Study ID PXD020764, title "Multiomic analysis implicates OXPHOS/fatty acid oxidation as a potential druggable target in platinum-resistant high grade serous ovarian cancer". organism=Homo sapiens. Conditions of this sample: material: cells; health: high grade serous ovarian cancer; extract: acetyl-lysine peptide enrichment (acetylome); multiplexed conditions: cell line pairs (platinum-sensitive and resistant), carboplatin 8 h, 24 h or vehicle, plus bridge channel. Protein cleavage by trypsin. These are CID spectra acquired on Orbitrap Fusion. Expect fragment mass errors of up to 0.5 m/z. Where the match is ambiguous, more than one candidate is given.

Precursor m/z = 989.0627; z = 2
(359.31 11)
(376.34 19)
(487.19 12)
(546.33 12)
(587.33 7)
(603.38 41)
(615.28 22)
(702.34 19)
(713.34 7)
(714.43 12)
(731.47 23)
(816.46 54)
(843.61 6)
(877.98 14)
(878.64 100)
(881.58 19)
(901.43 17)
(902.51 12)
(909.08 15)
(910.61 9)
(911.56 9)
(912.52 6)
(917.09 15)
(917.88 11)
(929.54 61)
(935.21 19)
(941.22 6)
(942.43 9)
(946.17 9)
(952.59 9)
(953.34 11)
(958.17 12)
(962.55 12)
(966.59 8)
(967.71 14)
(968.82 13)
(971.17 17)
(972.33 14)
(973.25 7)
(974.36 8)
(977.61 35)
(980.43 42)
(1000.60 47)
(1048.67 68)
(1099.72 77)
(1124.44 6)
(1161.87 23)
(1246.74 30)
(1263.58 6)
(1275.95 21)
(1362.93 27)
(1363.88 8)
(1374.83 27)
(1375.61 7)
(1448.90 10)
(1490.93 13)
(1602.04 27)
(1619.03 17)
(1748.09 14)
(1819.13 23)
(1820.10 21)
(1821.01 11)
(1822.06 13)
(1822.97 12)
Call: [TMT6plex]-EQQSNIAVFQGK[Acetyl]K[TMT6plex]
Probability correct: 0.99
Also possible: nothing close
Modified residues: a TMT 6/10/11-plex tag on the N-terminus, acetylation on K12 and a TMT 6/10/11-plex tag on K13; Mass error: +0.6 ppm; Matched intensity: 67%; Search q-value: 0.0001; Protein match: Serum response factor-binding protein 1 (SRFBP1, Q8NEF9); Location: 412-424; Protein's organism: Homo sapiens; Observed mass: 1976.111 Da; Residues whose order the peaks leave open: none
Marked peaks: y1 (376.34), y2 (546.33), y3 (603.38), y4 (731.47), y5 (878.64), y6 (977.61), y7 (1048.67), y8 (1161.87), y9 (1275.95), y10 (1362.93), y11 (1490.93), y12 (1619.03), b1 (359.31), b2 (487.19), b3 (615.28), b4 (702.34), b5 (816.46), b6 (929.54), b7 (1000.60), b8 (1099.72), b9 (1246.74), b10 (1374.83), y4-H2O (713.34), y4-NH3 (714.43), a3 (587.33), b12 or y12-NH3 (1602.04), precursor-H2O^2 (980.43), y10+i (1363.88)